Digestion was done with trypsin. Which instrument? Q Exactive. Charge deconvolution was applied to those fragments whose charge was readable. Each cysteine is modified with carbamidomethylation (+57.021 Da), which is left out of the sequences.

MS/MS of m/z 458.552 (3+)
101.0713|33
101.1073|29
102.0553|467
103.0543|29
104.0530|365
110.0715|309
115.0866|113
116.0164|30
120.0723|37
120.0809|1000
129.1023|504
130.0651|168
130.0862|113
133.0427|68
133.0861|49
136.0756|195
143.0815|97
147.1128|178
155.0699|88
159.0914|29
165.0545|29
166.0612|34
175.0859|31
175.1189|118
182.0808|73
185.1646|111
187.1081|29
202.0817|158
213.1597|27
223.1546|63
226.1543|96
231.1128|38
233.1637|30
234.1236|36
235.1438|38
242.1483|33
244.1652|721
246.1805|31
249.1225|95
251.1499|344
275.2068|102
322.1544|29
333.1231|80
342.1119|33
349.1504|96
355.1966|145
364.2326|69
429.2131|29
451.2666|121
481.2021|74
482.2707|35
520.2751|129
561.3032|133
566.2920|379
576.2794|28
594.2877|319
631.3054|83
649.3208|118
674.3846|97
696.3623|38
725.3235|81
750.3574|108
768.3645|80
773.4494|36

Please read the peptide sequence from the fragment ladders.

The 3+ precursor at m/z 458.552 corresponds to a neutral mass of 1372.634 Da.

y series, read from the C-terminus, starting from water plus a proton (19.018):
y1 147.1128: +128.0950 = K
y2 244.1652: +97.0524 = P
y4 520.2751: +276.1099 = possibly E + F
y5 649.3208: +129.0457 = E
Delta (MH+ - last y): 724.32 = an open gap

The b-ion series, read from the N-terminus, with a start of 1.007 (one proton):
b2 251.1499: +250.1426 = possibly H + L/I
b3 364.2326: +113.0827 = L/I
b5 594.2877: +230.0551 = maybe D + D
b6 725.3235: +131.0358 = M

What the steps support is [250.1426 Da]L[230.0551 Da]ME[276.1099 Da]PK; they leave the rest open. Leu and Ile weigh the same, so both are written L.

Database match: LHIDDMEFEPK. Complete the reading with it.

The gap of 250.1426 is LH, calculated 250.143.
The gap of 230.0551 is DD, calculated 230.054.
The gap of 276.1099 is FE, calculated 276.111.
The whole peptide comes to 1372.633 Da, against 1372.634 measured.

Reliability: 0.99
Peak annotations: 101.1073 immonium K; 102.0553 immonium E; 104.0530 immonium M; 110.0715 immonium H; 120.0809 immonium F; 129.1023 y1-H2O; 130.0862 y1-NH3; 147.1128 y1; 187.1081 y3²⁺; 223.1546 a2; 226.1543 y2-H2O; 244.1652 y2; 251.1499 b2; 355.1966 y3-H2O; 364.2326 b3; 481.2021 internal-HIDD; 520.2751 y4; 566.2920 a5; 576.2794 b5-H2O; 594.2877 b5; 631.3054 y5-H2O; 649.3208 y5; 725.3235 b6